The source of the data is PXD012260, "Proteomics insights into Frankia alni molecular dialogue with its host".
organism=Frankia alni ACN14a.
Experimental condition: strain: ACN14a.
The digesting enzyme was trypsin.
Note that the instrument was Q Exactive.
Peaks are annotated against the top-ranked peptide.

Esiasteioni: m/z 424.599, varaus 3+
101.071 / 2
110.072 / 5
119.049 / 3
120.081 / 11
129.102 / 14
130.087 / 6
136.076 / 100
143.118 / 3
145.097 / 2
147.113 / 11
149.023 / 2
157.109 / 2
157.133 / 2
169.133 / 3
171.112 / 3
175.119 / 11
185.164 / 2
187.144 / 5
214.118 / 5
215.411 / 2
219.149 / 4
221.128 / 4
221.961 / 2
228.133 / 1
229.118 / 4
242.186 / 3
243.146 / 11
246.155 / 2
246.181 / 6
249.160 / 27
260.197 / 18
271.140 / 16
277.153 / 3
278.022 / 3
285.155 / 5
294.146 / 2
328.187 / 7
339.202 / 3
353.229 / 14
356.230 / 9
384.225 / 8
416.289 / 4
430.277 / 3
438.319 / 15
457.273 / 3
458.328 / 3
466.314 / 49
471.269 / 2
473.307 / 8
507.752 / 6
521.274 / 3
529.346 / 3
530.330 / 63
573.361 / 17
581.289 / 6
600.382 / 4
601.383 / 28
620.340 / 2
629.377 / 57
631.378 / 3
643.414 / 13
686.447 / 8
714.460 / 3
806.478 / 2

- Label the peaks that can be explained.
  147.113 (y1), 260.197 (y2), 416.289 (y4), 473.307 (y5), 530.330 (y6), 643.414 (y7), 806.478 (y8), 353.229 (b3), 466.314 (b4), 629.377 (b5), 129.102 (y1-H2O), 130.087 (y1-NH3), 242.186 (y2-H2O), 438.319 (a4), 601.383 (a5), 143.118 (int IG-CO), 171.112 (int IG), 214.118 (int GGV), 228.133 (int IGG), 249.160 (int LY-CO), 271.140 (int GGGV), 277.153 (int LY), 285.155 (int IGGG), 136.076 (immonium Y)

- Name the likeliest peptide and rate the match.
  RPVLYIGGGVLK, probability 99%

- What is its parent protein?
  Acetolactate synthase (ilvI, Q0RDI6), residues 211 to 222.

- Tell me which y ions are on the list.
  y1, y2, y4, y5, y6, y7 and y8.

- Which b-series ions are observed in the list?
  b3, b4 and b5.

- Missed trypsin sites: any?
  Count: 0.